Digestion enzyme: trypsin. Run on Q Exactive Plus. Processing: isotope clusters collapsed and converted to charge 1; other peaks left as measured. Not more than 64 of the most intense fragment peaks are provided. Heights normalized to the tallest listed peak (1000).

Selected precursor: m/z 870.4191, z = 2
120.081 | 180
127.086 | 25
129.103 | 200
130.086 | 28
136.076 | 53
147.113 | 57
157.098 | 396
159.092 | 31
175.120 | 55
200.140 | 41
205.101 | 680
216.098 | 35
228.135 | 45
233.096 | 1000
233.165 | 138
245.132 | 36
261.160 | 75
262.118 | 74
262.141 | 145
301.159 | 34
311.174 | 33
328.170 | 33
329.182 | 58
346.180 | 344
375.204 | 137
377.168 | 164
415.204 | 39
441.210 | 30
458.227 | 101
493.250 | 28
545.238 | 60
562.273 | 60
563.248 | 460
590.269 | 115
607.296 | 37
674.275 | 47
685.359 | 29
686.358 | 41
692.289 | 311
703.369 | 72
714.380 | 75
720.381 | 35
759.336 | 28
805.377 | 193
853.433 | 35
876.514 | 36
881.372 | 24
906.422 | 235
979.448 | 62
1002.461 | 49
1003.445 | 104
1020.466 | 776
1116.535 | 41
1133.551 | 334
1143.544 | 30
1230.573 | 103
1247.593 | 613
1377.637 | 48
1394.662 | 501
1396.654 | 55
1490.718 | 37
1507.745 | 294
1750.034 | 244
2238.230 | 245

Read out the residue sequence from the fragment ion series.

Precursor m/z 870.4191, charge 2+, neutral mass 1738.824 Da.

y series read C-terminus first; origin at water plus a proton (19.018):
y1 147.113: +128.095 = K
y2 262.141: +115.028 = D
y3 377.168: +115.027 = D
y4 563.248: +186.080 = W
y5 692.289: +129.041 = E
y6 805.377: +113.088 = L/I
y7 906.422: +101.045 = T
y8 1020.466: +114.044 = N
y9 1133.551: +113.085 = L/I
y10 1247.593: +114.042 = N
y11 1394.662: +147.069 = F
y12 1507.745: +113.083 = L/I
The whole peptide (MH+) lies 232.09 above the last y ion, matching a gap that could be M + T

b series, read from the N-terminus, beginning at a proton (1.007):
b2 233.096: +232.089 = a gap that could be M + T
b3 346.180: +113.084 = L/I
b4 493.250: +147.070 = F
b5 607.296: +114.046 = N
b6 720.381: +113.085 = L/I

These steps get as far as [232.089]LFNLNTLEWDDK, leaving the gaps open. Read L as L or I.

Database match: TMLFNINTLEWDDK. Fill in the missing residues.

The gap of 232.089 is TM, calculated 232.088.
Total: 1738.824 Da calculated, 1738.824 Da from the precursor.

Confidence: 99%
Ion assignments: 147.113 y1, 262.141 y2, 377.168 y3, 563.248 y4, 692.289 y5, 805.377 y6, 906.422 y7, 1020.466 y8, 1133.551 y9, 1247.593 y10, 1394.662 y11, 1507.745 y12, 233.096 b2, 346.180 b3, 493.250 b4, 607.296 b5, 720.381 b6, 129.103 y1-H2O, 130.086 y1-NH3, 545.238 y4-H2O, 674.275 y5-H2O, 1002.461 y8-H2O, 1003.445 y8-NH3, 1230.573 y10-NH3, 1377.637 y11-NH3, 1490.718 y12-NH3, 328.170 b3-H2O, 590.269 b5-NH3, 205.101 a2, 200.140 int(NI-CO), 216.098 int(NT), 228.135 int(NI), 233.165 int(LF-CO), 245.132 int(ML), 261.160 int(LF), 262.118 int(FN), 311.174 int(INT-H2O), 329.182 int(INT), 375.204 int(LFN), 458.227 int(NTLE), 120.081 immonium F, 159.092 immonium W